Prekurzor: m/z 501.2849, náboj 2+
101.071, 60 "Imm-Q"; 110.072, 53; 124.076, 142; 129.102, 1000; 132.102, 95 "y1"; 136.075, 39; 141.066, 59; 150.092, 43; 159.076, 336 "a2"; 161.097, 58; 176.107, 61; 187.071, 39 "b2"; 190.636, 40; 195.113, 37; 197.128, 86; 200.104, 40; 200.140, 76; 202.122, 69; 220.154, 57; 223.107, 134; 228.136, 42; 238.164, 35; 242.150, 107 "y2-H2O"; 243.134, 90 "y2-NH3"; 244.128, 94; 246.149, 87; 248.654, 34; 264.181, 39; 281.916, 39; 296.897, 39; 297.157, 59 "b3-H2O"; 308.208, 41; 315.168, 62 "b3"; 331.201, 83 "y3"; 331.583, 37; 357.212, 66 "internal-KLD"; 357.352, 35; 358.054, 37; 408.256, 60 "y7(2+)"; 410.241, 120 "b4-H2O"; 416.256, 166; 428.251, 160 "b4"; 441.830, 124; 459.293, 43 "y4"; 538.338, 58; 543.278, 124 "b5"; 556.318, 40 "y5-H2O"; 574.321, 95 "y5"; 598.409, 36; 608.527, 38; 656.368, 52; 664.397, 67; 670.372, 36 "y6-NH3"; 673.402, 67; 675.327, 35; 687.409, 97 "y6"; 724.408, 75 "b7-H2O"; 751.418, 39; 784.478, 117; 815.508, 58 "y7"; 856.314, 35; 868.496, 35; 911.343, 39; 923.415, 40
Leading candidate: DAKLDKAQI
Chance of being right: 99%
Chemical formula: C43H76N12O15
Monoisotopic mass: 1000.5553 Da
Explained intensity: 35%
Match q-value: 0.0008
Measured neutral mass: 1000.555 Da
Stretches of unproven order: D1-A2, A7-Q8

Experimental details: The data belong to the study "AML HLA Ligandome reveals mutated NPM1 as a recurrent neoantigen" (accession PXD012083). The sample was obtained from Homo sapiens. Experimental condition: material: peripheral blood mononuclear cells; clinical group: acute myeloid leukemia; extract: HLA-bound peptides (immunoprecipitation). No digest: the peptides were measured without adding a protease. For these spectra the fragmentation method was HCD.